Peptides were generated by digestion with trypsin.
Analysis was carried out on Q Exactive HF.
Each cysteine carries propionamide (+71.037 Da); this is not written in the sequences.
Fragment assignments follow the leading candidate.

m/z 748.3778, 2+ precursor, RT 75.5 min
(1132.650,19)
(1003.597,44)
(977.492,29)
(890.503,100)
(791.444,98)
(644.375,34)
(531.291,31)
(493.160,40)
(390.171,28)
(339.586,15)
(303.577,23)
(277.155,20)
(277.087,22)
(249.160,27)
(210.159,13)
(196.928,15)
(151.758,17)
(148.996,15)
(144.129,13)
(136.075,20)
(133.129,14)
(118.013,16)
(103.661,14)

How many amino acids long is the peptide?
12 amino acid residues.

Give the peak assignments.
531.291 y4; 644.375 y5 +L; 791.444 y6 +F; 1003.597 y8 +IV; 493.160 b4; 277.087 int EM[Oxidation]; 390.171 int M[Oxidation]EI

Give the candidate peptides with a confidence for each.
SEM[Oxidation]EIVFLENLR
Reliability: very high, 99%